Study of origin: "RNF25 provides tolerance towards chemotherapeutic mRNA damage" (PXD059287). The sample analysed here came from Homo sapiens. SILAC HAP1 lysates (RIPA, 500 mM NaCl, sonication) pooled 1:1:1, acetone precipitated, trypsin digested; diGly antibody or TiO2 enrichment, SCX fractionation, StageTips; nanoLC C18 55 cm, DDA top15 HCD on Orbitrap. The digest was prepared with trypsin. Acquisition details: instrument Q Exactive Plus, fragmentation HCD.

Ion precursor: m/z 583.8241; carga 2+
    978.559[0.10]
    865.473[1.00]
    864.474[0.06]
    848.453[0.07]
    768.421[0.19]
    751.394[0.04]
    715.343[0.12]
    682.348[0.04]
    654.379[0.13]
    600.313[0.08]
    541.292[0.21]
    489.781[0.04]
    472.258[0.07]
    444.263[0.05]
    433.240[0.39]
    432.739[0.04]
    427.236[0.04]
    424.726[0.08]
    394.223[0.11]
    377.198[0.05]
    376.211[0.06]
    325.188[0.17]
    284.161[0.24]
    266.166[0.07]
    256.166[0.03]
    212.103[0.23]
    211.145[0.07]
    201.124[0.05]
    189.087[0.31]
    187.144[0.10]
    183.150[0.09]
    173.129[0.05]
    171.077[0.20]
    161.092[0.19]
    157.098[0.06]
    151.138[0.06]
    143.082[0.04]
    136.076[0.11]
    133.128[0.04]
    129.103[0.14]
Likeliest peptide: TSLPNLFQDK[+4.0251] [near certain, 99%]
Modified residues: a SILAC label on K10
Calculated monoisotopic mass: 1165.6281 Da
Explained intensity: 86%
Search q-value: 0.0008
Taxon: Homo sapiens
Fragment ions: {"y7": 865.473, "y7++": 433.240, "b2": 189.087, "b3-H2O": 284.161, "internal PN": 212.103, "y4": 541.292, "b2-H2O": 171.077, "y6": 768.421, "a2": 161.092, "internal LPN": 325.188, "y5": 654.379, "internal PNLFQD": 715.343, "y3": 394.223, "y8": 978.559, "internal LP-CO": 183.150, "y7-NH3++": 424.726, "internal PNLFQ": 600.313, "y7-NH3": 848.453, "internal PNLF": 472.258, "y2": 266.166, "internal LP": 211.145, "y1": 151.138, "y3-H2O": 376.211, "internal SL": 201.124, "internal SL-CO": 173.129, "y3-NH3": 377.198, "y1-H2O": 133.128, "y6-NH3": 751.394, "y8++": 489.781}